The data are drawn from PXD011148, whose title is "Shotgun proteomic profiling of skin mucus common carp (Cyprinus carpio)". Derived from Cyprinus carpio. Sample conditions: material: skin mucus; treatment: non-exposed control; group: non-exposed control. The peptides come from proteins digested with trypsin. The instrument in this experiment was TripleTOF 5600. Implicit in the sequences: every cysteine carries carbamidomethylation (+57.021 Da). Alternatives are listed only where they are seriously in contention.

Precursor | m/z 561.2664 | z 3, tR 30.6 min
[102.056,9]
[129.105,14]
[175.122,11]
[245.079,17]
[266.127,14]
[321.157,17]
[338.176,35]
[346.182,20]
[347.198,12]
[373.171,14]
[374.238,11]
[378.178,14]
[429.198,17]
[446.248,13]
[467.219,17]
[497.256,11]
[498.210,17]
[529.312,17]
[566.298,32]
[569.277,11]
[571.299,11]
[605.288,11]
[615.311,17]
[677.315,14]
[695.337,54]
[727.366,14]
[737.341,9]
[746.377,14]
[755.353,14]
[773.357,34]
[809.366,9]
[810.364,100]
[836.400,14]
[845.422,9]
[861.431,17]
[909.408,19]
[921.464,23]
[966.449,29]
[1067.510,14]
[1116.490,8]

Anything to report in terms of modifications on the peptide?
No, none to report.

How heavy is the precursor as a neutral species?
With 1.00728 as the proton mass, (m/z − 1.00728) × 3 = 1680.777 Da.

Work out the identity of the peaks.
467.22 = y3+ +EYR, 566.30 = y4+ +V, 695.34 = y5+ +E, 810.36 = y6+ +D, 966.45 = y8+ +GV, 1067.51 = y9+ +T, 266.13 = b3+ +GHA, 773.36 = b8+, 1116.49 = b11+ +VDE, 321.16 = y2-NH3+, 677.32 = y5-H2O+, 498.21 = b5-H2O+, 755.35 = b8-H2O+, 378.18 = b8-H2O++, 245.08 = internal DE, 373.17 = internal TGVD, 102.06 = imm E

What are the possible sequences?
1. GHAYSVTGVDEVEYR (very strong, 99%)